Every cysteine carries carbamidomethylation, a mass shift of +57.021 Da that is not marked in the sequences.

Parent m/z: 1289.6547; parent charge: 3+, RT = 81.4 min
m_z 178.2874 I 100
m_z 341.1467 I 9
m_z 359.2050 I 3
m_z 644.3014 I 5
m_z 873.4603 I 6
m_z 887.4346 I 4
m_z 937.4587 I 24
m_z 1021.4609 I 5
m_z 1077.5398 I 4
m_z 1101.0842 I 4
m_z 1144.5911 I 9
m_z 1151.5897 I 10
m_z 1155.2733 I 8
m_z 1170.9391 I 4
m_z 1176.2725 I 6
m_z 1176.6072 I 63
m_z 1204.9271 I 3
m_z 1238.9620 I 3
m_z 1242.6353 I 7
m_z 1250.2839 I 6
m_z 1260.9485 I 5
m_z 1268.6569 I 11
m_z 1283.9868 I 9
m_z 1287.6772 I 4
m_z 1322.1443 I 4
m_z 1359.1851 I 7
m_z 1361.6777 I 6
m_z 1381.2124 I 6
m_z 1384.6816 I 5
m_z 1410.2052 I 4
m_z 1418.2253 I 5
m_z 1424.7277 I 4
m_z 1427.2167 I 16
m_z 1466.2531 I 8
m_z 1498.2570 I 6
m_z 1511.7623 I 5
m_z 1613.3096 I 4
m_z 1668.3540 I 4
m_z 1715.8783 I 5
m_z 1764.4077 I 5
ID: GPGEPPPTLFDYLPADGLLVVDESHVTIPQIGGM[+15.9949]YR 60%; other 40%
Precursor neutral mass: 3865.942 Da
Assigned peaks:
m_z 178.2874 I 100 assignment unknown
m_z 341.1467 I 9 assignment b4
m_z 359.2050 I 3 assignment unknown
m_z 644.3014 I 5 assignment unknown
m_z 873.4603 I 6 assignment y8-CH4SO
m_z 887.4346 I 4 assignment unknown
m_z 937.4587 I 24 assignment y8
m_z 1021.4609 I 5 assignment unknown
m_z 1077.5398 I 4 assignment unknown
m_z 1101.0842 I 4 assignment unknown
m_z 1144.5911 I 9 assignment unknown
m_z 1151.5897 I 10 assignment y10
m_z 1155.2733 I 8 assignment unknown
m_z 1170.9391 I 4 assignment unknown
m_z 1176.2725 I 6 assignment unknown
m_z 1176.6072 I 63 assignment unknown
m_z 1204.9271 I 3 assignment unknown
m_z 1238.9620 I 3 assignment unknown
m_z 1242.6353 I 7 assignment unknown
m_z 1250.2839 I 6 assignment unknown
m_z 1260.9485 I 5 assignment unknown
m_z 1268.6569 I 11 assignment unknown
m_z 1283.9868 I 9 assignment prec-NH3 3+
m_z 1287.6772 I 4 assignment unknown
m_z 1322.1443 I 4 assignment unknown
m_z 1359.1851 I 7 assignment unknown
m_z 1361.6777 I 6 assignment unknown
m_z 1381.2124 I 6 assignment unknown
m_z 1384.6816 I 5 assignment b13
m_z 1410.2052 I 4 assignment unknown
m_z 1418.2253 I 5 assignment unknown
m_z 1424.7277 I 4 assignment unknown
m_z 1427.2167 I 16 assignment unknown
m_z 1466.2531 I 8 assignment unknown
m_z 1498.2570 I 6 assignment unknown
m_z 1511.7623 I 5 assignment unknown
m_z 1613.3096 I 4 assignment unknown
m_z 1668.3540 I 4 assignment unknown
m_z 1715.8783 I 5 assignment unknown
m_z 1764.4077 I 5 assignment unknown

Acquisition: The sample comes from Escherichia coli. The sample: fraction: peptide SEC fraction 5. The digesting enzyme was trypsin. These are HCD spectra acquired on Orbitrap Fusion Lumos.